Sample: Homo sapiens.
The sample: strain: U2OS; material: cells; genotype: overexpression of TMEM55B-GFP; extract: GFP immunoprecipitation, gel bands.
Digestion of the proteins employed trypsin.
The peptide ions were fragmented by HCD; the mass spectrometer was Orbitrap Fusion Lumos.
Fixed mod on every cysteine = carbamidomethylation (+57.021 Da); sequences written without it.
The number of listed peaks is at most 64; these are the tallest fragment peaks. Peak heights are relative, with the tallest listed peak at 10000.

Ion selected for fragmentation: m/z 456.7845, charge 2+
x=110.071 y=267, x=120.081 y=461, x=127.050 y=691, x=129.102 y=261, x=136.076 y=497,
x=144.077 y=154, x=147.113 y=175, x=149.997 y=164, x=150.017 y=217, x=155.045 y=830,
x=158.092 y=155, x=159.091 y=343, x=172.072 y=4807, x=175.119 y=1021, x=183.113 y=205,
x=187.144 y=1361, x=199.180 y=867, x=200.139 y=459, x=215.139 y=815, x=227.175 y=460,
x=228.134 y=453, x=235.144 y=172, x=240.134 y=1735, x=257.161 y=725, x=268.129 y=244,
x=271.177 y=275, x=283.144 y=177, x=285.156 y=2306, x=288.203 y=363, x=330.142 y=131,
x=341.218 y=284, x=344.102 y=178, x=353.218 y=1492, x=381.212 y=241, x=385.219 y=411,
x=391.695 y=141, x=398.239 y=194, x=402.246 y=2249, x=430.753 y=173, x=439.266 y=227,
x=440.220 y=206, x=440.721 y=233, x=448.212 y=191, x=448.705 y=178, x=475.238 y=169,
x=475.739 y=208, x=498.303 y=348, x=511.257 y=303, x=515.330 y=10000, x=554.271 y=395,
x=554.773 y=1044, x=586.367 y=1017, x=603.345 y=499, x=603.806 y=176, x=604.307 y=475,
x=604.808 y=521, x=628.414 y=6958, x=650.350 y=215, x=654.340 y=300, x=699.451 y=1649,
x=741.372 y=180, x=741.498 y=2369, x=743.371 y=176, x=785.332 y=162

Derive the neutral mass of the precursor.
The expression (m/z − 1.00728) × 2 evaluates to 911.554 Da.

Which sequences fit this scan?
GNLLINIR
Match confidence: 99%

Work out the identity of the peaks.
- 515.330: y4
- 628.414: y5
- 172.072: b2
- 741.498: y6
- 285.156: b3
- 402.246: y3
- 175.119: y1
- 199.180: int(LL-CO)
- 155.045: b2-NH3
- 257.161: a3
- 227.175: int(LL)
- 200.139: int(NL-CO)
- 228.134: int(NL)
- 385.219: y3-NH3
- 288.203: y2
- 498.303: y4-NH3
- 341.218: int(NLL)
- 271.177: y2-NH3
- 268.129: b3-NH3
- 381.212: b4-NH3
- 398.239: b4
- 158.092: y1-NH3
- 144.077: a2